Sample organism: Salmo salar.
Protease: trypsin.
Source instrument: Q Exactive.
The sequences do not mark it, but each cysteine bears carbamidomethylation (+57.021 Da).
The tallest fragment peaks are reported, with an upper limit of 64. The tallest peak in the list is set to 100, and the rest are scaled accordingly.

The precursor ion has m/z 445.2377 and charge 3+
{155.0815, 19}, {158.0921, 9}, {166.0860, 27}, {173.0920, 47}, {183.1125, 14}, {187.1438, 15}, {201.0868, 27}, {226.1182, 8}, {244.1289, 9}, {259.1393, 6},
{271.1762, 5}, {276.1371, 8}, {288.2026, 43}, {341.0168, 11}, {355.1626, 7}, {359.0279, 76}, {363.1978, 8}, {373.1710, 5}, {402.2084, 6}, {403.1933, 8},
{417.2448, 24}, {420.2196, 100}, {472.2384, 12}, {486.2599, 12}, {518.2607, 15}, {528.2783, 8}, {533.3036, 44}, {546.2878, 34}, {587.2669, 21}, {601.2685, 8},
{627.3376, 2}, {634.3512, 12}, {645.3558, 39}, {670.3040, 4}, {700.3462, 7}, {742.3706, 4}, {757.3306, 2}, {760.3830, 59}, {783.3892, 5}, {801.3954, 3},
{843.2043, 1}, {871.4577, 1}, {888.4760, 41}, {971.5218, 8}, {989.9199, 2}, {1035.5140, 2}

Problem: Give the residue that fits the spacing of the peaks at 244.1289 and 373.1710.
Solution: The spacing comes out at 129.0421. That corresponds to glutamate (E), residue mass 129.0426.

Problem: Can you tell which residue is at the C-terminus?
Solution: Arginine, R.

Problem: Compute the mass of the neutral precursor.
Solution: 1332.691 Da, found by subtracting 1.00728 from the m/z and multiplying the difference by 3.

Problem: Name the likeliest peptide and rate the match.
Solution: DKEVDITIGSTR, probability 99%

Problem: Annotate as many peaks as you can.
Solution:
m/z 420.2196: y4
m/z 533.3036: y5
m/z 587.2669: b5
m/z 634.3512: y6
m/z 472.2384: b4
m/z 486.2599: b9²⁺
m/z 244.1289: b2
m/z 158.0921: y1-NH3
m/z 226.1182: b2-H2O
m/z 363.1978: y3
m/z 403.1933: y4-NH3
m/z 700.3462: b6
m/z 355.1626: b3-H2O
m/z 259.1393: y2-NH3
m/z 402.2084: y4-H2O
m/z 373.1710: b3
m/z 783.3892: b7-H2O
m/z 801.3954: b7
Another precursor seems to contribute: AEVM(ox)KDVEELR, 3+, precursor 445.56. Ions: b2 201.0868, y2 288.2026, y3 417.2448, y4 546.2878, y5 645.3558, y6 760.3830, y7 888.4760, y8 1035.5140